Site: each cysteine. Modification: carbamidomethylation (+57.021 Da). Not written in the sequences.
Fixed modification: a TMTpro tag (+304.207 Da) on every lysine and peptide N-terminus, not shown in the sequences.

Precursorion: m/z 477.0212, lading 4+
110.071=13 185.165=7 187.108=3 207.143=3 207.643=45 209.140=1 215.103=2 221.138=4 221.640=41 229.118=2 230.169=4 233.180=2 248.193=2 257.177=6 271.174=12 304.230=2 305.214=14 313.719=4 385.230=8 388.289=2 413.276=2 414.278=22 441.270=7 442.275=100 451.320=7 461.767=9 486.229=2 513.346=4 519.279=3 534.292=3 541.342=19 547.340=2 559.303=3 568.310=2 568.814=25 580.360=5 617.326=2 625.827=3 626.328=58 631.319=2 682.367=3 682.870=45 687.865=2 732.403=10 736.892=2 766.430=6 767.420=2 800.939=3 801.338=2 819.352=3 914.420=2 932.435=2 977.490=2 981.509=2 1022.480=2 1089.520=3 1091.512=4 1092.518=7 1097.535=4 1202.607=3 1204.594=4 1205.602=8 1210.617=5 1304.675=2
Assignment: HVIDVDRGEEK [99%]
Calculated mass: 1904.0613 Da
Taxon: Homo sapiens
Specificity: one end was not made by the enzyme
Assignments:
mz,ion
451.320,y1 +K
580.360,y2 +E
766.430,y4 +GE
461.767,y5^2 +R
519.279,y6^2 +D
568.814,y7^2 +V
626.328,y8^2 +D
682.870,y9^2 +I
732.403,y10^2 +V
442.275,b1 +H
221.640,b1^2
541.342,b2 +V
271.174,b2^2
385.230,b4^2 +ID
617.326,y8-H2O^2
414.278,a1
513.346,a2
187.108,internal DV-CO
215.103,internal DV
229.118,internal ID
486.229,internal DVDR
110.071,imm H
305.214,cleaved tag

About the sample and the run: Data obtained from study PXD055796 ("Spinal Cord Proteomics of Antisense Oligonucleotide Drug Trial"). The specimen is from Homo sapiens. Conditions of this sample: run type: fraction series; material: spinal cord tissue; extract: high-pH reversed-phase peptide fraction; fraction: 62. The peptides result from digestion with trypsin. Peptides were fragmented with HCD and the spectra were recorded on Orbitrap Astral.